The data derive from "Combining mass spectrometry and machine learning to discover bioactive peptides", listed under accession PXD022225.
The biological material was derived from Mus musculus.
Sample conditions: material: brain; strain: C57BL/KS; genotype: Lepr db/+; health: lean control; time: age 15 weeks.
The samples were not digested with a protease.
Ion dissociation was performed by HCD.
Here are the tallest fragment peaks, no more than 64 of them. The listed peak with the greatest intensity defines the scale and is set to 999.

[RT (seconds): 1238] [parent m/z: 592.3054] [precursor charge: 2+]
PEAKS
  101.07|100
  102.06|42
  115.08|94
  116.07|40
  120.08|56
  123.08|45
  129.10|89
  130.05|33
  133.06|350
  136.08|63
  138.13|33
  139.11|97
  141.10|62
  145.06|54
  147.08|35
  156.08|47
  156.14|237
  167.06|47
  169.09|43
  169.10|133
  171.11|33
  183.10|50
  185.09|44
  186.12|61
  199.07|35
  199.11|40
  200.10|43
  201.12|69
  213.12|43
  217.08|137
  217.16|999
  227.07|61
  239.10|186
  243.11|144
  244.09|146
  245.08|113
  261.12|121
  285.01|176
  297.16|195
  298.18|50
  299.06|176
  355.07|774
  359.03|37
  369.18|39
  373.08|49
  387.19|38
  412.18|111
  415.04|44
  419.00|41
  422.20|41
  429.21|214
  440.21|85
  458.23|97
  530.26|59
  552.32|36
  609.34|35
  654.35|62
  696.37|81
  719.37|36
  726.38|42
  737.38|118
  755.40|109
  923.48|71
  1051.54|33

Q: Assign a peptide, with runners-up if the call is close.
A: {"APSTTPVTPAQN": "99%"}

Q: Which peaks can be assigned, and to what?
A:
133.06 → y1
429.21 → y4
297.16 → PAQ internal
244.09 → y2-NH3
243.11 → y2-H2O
169.10 → b2
261.12 → y2
737.38 → b8-H2O
412.18 → y4-NH3
755.40 → b8
101.07 → immonium Q
458.23 → b5
440.21 → b5-H2O
923.48 → b10
141.10 → a2
654.35 → b7
530.26 → y5
298.18 → TPV internal
726.38 → y7
387.19 → PSTT internal
1051.54 → b11